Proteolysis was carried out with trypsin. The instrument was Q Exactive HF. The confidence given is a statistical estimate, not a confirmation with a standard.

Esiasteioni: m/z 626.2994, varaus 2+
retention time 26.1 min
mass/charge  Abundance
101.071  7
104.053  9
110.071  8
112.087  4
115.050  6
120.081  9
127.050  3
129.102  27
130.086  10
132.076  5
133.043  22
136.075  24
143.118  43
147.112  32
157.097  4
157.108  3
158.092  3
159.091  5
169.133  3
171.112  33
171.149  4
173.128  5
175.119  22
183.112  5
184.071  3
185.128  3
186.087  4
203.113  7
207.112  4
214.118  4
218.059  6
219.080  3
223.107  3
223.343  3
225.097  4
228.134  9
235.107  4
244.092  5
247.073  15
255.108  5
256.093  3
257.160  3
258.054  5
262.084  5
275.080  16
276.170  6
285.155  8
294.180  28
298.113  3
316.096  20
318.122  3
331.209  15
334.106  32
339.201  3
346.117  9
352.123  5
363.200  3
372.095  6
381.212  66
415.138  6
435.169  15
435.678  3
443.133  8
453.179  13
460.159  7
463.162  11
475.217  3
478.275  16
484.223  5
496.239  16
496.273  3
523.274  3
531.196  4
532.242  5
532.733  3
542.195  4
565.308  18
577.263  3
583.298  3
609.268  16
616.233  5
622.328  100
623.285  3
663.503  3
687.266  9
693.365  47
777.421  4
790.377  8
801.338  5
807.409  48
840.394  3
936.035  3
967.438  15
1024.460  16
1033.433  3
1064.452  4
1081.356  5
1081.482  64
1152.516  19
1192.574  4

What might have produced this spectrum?
- VAGGC[+57.0215]NAGSFGVR [99%]

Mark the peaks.
Imm-R-NH3	112.087
int(GG)	115.050
Imm-F	120.081
int(GV-CO)	129.102
Imm-C(cam)	133.043
a(2)	143.118
int(GV)	157.097
y(1)-H2O	157.108
y(1)-NH3	158.092
b(2)	171.112
y(1)	175.119
int(NA)	186.087
int(SF-CO)	207.112
int(GC[+57.0215])	218.059
b(3)	228.134
int(SF)	235.107
y(2)-NH3	257.160
int(C[+57.0215]N)	275.080
b(4)	285.155
y(3)	331.209
int(C[+57.0215]NA)	346.117
y(9)-H2O(2+)	475.217
y(4)	478.275
y(9)(2+)	484.223
y(11)-H2O(2+)	532.242
y(11)-NH3(2+)	532.733
y(5)	565.308
y(6)	622.328
y(7)	693.365
y(8)-NH3	790.377
y(8)	807.409
y(9)	967.438
y(10)	1024.460
y(11)-NH3	1064.452
y(11)	1081.482
y(12)	1152.516

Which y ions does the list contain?
y1, y3, y4, y5, y6, y7, y8, y9, y10, y11 and y12.

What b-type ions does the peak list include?
b2, b3 and b4.

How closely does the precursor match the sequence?
Compared with the calculated m/z (626.2986), the error amounts to +1.3 ppm.

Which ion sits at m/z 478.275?
m/z 478.275: y(4), the last 4 residues (FGVR), charge 1+.